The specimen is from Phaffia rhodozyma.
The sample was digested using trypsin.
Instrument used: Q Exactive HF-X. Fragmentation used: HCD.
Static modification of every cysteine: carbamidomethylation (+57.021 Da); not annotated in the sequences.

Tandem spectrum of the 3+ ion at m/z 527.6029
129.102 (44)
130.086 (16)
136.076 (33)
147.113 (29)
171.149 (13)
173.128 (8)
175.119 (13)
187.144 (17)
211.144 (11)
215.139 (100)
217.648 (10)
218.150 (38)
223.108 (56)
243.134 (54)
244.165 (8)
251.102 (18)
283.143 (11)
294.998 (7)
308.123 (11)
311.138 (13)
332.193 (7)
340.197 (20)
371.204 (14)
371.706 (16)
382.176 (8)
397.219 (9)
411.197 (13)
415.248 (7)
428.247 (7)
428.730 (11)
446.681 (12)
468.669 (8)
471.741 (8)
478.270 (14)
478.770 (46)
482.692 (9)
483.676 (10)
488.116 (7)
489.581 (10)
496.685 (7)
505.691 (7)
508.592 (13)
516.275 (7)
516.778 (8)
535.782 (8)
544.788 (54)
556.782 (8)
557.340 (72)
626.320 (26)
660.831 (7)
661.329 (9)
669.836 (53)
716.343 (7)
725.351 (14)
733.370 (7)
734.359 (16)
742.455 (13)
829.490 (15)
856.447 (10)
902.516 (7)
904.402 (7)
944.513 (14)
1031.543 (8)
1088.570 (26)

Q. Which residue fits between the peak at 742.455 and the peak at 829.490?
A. For a gap of 87.035, the match is serine (S), with residue mass 87.032.

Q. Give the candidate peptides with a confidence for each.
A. IESYGSDSGKPK(gg)AK
Chance of being right: 98%
Not ruled out: none

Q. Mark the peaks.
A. 129.10 (y1-H2O), 130.09 (y1-NH3), 136.08 (imm. Y), 147.11 (y1), 215.14 (a2), 218.15 (y2), 223.11 (SY-CO internal), 243.13 (b2), 251.10 (SY internal), 308.12 (SYG internal), 340.20 (PK(gg) internal), 415.25 (y7²⁺), 516.28 (y9²⁺), 516.78 (y9²⁺ isotope), 535.78 (y10-H2O²⁺), 544.79 (y10²⁺), 557.34 (y4), 626.32 (y11²⁺), 660.83 (y12-H2O²⁺), 661.33 (y12-H2O²⁺ isotope), 669.84 (y12²⁺), 725.35 (y13-H2O²⁺), 734.36 (y13²⁺), 742.46 (y6), 829.49 (y7), 944.51 (y8), 1031.54 (y9), 1088.57 (y10)

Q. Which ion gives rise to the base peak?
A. m/z 215.139: a2, the first 2 residues (IE), charge 1+, minus CO.

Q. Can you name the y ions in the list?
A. y1, y2, y4, y6, y7, y8, y9, y10, y11, y12 and y13.

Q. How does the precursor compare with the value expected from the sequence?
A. Since the calculated m/z is 527.6020, the error works out to +1.7 ppm.

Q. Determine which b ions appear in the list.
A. b2.